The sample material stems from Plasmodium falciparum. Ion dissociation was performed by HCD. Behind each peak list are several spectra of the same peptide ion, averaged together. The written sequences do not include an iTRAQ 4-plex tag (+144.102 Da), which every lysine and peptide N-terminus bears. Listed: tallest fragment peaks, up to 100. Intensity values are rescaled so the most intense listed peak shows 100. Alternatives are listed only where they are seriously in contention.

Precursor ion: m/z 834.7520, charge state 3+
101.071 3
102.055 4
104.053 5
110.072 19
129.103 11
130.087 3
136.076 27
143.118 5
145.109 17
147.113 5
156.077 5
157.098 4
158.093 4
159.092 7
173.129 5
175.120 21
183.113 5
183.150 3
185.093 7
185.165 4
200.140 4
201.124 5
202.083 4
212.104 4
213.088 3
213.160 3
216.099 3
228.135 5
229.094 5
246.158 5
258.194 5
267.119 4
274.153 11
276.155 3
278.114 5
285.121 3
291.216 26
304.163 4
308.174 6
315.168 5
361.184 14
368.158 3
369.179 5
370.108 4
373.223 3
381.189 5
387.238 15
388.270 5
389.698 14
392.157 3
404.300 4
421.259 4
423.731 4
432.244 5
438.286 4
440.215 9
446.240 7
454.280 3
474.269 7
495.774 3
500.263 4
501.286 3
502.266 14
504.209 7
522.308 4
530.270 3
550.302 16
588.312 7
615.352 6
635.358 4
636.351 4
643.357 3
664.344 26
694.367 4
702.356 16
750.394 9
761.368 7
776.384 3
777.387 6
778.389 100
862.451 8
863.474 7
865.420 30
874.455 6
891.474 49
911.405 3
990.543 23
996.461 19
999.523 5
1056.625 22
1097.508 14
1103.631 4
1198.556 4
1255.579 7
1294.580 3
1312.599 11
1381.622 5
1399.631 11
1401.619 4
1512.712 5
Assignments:
- 175.120: y1 +R
- 304.163: y2 +E
- 361.184: y3 +G
- 474.269: y4 +I
- 588.312: y5 +N
- 702.356: y6 +N
- 865.420: y7 +Y
- 996.461: y8 +M
- 1097.508: y9 +T
- 1198.556: y10 +T
- 1255.579: y11 +G
- 1312.599: y12 +G
- 1399.631: y13 +S
- 1512.712: y14 +L
- 274.153: b1 +E
- 387.238: b2 +L
- 550.302: b3 +Y
- 664.344: b4 +N
- 778.389: b5 +N
- 891.474: b6 +I
- 990.543: b7 +V
- 1103.631: b8 +L
- 158.093: y1-NH3
- 1294.580: y12-H2O
- 1381.622: y13-H2O
- 761.368: b5-NH3
- 874.455: b6-NH3
- 246.158: a1
- 522.308: a3
- 636.351: a4
- 750.394: a5
- 863.474: a6
- 173.129: internal LS-CO
- 183.113: internal LS-H2O
- 185.165: internal IV-CO
- 200.140: internal NI-CO
- 201.124: internal LS
- 202.083: internal SGG
- 213.160: internal IV
- 216.099: internal GGT
- 228.135: internal NI
- 229.094: internal NN
- 278.114: internal YN
- 315.168: internal LSGG
- 392.157: internal YNN
- 102.055: immonium E
- 104.053: immonium M
- 136.076: immonium Y
- 145.109: intact tag
Match: ELYNNIVLSGGTTMYNNIGER, 99%
Molecular formula: C105[13C]3H172N29[15N]O36S; Calculated mass: 2501.2342 Da; Bonds covered: 20 of 20; Taxon: Plasmodium falciparum